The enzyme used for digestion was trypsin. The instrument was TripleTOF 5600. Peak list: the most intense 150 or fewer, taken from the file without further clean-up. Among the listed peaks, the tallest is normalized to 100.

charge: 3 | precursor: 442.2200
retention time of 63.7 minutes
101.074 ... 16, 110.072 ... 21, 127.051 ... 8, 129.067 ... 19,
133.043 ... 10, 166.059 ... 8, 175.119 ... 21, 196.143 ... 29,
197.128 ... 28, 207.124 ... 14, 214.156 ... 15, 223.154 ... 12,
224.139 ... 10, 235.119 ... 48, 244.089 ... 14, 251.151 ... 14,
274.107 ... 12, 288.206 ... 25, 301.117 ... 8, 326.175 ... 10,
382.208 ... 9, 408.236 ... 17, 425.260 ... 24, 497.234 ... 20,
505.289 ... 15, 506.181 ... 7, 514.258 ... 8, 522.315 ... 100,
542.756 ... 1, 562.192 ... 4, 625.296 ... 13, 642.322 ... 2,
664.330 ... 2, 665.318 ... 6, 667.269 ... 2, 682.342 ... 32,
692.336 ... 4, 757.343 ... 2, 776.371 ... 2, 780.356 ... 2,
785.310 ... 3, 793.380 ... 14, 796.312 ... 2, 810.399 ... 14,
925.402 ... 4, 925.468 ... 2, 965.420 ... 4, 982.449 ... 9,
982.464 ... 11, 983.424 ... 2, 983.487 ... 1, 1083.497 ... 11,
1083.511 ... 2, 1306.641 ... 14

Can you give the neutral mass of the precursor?
From (m/z − 1.00728) × 3 we get 1323.638 Da.

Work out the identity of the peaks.
imm(H) 110.072
imm(C(cam)) 133.043
y1 175.119
internal PH-CO 207.124
a2 214.156
internal HL-CO 223.154
b2-H2O 224.139
internal PH 235.119
internal HL 251.151
y2 288.206
b4-H2O 382.208
y3-NH3 408.236
y3 425.260
b5-H2O 497.234
y4-NH3 505.289
y4 522.315
b6-H2O 625.296
y5-NH3 665.318
y5 682.342
y6-NH3 793.380
y6 810.399
y8-NH3 965.420
y8 982.449
y9 1083.497

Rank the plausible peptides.
QITGDQC(+57.02)PHLR, secure, 99%

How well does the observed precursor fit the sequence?
Calculated m/z 442.2191 implies an error of +2.1 ppm.

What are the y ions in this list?
y1, y2, y3, y4, y5, y6, y8 and y9.

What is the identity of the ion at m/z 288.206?
m/z 288.206 is identified as y2, representing the last 2 residues (LR), charge 1+.

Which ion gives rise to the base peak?
The ion y4 gives the peak at m/z 522.315; it corresponds to the last 4 residues (PHLR), charge 1+.